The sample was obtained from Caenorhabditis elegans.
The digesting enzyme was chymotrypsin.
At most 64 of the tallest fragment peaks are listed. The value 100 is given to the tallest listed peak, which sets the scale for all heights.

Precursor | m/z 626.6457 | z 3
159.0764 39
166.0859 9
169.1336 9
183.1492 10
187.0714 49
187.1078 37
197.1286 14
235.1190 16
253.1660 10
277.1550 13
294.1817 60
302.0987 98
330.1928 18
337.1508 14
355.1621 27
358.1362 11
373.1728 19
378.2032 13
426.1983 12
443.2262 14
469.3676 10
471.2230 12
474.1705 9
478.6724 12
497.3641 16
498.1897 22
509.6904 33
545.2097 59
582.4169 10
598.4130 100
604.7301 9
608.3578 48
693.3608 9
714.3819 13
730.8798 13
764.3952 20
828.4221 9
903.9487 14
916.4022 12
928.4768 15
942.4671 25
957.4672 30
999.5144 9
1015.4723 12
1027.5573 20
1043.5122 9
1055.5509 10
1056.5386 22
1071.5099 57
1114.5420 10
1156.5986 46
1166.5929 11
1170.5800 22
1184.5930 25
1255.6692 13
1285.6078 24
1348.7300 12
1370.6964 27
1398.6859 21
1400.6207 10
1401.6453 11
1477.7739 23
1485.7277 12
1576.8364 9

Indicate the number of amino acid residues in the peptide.
A total of 17 residues.

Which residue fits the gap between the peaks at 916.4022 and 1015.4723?
The step is 99.0701; valine (V) has residue mass 99.0684 and matches it.

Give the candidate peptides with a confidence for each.
ADDVETERVVAGDNIKF
Confidence in the match: 0.99

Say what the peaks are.
159.0764 is a2 | 166.0859 is y1 | 187.0714 is b2 | 277.1550 is y2-NH3 | 294.1817 is y2 | 302.0987 is b3 | 358.1362 is internal AGDN | 693.3608 is y6 | 730.8798 is y13-NH3 2+ | 764.3952 is y7 | 903.9487 is y16 2+ | 916.4022 is b8 | 1015.4723 is b9 | 1114.5420 is b10 | 1348.7300 is y12 | 1477.7739 is y13 | 1576.8364 is y14

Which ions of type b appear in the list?
b2, b3, b8, b9 and b10.

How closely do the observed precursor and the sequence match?
Since the calculated m/z is 626.6462, the error works out to -0.7 ppm.

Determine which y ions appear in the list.
y1, y2, y6, y7, y12, y13, y14 and y16.